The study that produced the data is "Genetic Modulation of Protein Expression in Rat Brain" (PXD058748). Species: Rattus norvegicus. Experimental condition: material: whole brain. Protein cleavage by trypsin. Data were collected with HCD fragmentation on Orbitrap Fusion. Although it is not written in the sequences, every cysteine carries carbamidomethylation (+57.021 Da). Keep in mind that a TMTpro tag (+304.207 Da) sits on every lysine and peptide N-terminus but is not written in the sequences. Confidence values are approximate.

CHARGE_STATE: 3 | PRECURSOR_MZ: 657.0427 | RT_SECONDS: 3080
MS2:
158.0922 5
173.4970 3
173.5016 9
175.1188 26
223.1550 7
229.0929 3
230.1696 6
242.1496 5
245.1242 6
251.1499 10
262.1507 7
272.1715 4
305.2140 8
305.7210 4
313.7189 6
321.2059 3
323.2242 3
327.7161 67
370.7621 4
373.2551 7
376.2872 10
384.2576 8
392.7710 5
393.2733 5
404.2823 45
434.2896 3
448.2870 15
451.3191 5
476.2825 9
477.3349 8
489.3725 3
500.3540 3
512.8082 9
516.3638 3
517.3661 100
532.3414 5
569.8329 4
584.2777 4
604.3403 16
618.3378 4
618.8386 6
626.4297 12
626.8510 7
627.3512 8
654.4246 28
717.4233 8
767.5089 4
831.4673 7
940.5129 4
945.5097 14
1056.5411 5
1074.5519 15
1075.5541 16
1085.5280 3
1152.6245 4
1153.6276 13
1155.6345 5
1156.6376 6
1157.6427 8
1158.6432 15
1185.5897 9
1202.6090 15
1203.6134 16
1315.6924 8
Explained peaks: 158.09 y1-NH3 | 175.12 y1 | 223.16 internal LH-CO | 229.09 internal NN | 242.15 internal LQ | 245.12 y2-NH3 | 251.15 internal LH | 262.15 y2 | 305.21 whole tag | 327.72 b3 2+ | 376.29 a1 | 384.26 b4 2+ | 404.28 b1 | 448.29 b5 2+ | 476.28 y4 | 489.37 a2 | 512.81 b6 2+ | 517.37 b2 | 569.83 b7 2+ | 604.34 y5 | 618.34 b8-NH3 2+ | 618.84 b8-NH3 2+ 13C | 626.43 a3 | 626.85 b8 2+ | 627.35 b8 2+ 13C | 654.42 b3 | 717.42 y6 | 767.51 b4 | 831.47 y7 | 945.51 y8 | 1056.54 y9-H2O | 1074.55 y9 | 1075.55 y9 13C | 1185.59 y10-NH3 | 1202.61 y10 | 1203.61 y10 13C | 1315.69 y11
Proposed peptide: VLHLQENNIQTISR
Assignment confidence: high, 99%
Theoretical neutral mass: 1968.1077 Da
Intensity explained: 79%
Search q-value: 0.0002
From protein: Leucine-rich repeat transmembrane protein FLRT2 (Flrt2, D3ZTV3)
Protein positions: 113-126
Protein's organism: Rattus norvegicus
Observed mass: 1968.106 Da
Residues the ladder does not order: T11-I12